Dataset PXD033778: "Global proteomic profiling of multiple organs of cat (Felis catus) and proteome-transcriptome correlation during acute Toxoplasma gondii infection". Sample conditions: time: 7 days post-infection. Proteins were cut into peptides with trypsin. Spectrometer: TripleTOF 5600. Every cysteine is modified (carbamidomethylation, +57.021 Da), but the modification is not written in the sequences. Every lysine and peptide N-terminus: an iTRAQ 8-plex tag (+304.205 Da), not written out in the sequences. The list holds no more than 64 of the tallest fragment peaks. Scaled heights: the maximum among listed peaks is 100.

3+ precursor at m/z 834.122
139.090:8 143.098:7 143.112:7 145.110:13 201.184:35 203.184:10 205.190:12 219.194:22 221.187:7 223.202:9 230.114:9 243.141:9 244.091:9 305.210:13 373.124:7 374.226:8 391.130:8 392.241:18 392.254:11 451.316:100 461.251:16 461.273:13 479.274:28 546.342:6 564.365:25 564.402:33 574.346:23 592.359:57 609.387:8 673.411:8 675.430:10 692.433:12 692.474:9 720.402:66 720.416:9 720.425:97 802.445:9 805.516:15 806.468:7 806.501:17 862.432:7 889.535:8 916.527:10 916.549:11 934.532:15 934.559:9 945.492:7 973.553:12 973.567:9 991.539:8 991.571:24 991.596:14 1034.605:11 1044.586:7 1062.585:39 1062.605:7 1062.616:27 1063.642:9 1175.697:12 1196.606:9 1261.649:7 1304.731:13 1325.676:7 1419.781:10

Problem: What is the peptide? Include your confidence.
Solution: SSIQITGALEDQM[+15.9949]NQLK (very strong)

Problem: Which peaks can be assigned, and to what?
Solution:
m/z 451.316: y_1+
m/z 564.402: y_2+
m/z 806.501: y_4+
m/z 1196.606: y_7+
m/z 1325.676: y_8+
m/z 392.241: b_1+
m/z 479.274: b_2+
m/z 592.359: b_3+
m/z 720.416: b_4+
m/z 934.559: b_6+
m/z 991.571: b_7+
m/z 1062.605: b_8+
m/z 1175.697: b_9+
m/z 1304.731: b_10+
m/z 1419.781: b_11+
m/z 675.430: y_3-NH3+
m/z 889.535: y_5-CH4SO+
m/z 461.273: b_2-H2O+
m/z 574.346: b_3-H2O+
m/z 916.549: b_6-H2O+
m/z 973.567: b_7-H2O+
m/z 1044.586: b_8-H2O+
m/z 564.365: a_3+
m/z 1034.605: a_8+
m/z 230.114: internal-TGA
m/z 244.091: internal-DQ
m/z 391.130: internal-DQM[+15.9949]
m/z 305.210: cleaved tag

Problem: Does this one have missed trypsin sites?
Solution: None.

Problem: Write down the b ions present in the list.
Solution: b1, b2, b3, b4, b6, b7, b8, b9, b10 and b11.

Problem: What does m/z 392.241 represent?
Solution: The peak at m/z 392.241 is assigned to b_1+, which represents the first residue (S), charge 1+.